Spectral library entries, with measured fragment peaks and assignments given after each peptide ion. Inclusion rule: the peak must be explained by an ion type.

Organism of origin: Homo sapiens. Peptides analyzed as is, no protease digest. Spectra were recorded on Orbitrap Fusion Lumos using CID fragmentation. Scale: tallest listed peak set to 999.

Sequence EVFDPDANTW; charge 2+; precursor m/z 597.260
201.124   53 [a(2)]
205.098   203 [y(1)]
211.108   46 [b(2)-H2O]
229.119   39 [b(2)]
263.103   242 [int(FD)]
306.145   183 [y(2)]
358.177   168 [b(3)-H2O]
376.187   95 [b(3)]
402.179   49 [y(3)-H2O]
420.189   155 [y(3)]
473.204   968 [b(4)-H2O]
491.215   377 [b(4)]
774.333   298 [b(7)]
800.323   262 [y(7)-H2O]
818.333   230 [y(7)]
871.354   49 [b(8)-NH3]
888.376   271 [b(8)]
947.392   178 [y(8)-H2O]
965.404   37 [y(8)]
971.413   110 [b(9)-H2O]
972.406   113 [b(9)-NH3]
989.424   999 [b(9)]
Probability: 99%

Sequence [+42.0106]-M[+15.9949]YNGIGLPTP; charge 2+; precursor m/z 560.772
190.054   356 [b(1)]
314.171   594 [y(3)]
466.269   422 [y(5)-H2O]
484.277   201 [y(5)]
637.267   785 [b(5)]
694.289   263 [b(6)]
807.373   999 [b(7)]
913.484   487 [y(9)-H2O]
931.489   507 [y(9)]
1005.476   251 [b(9)]
Probability: 99%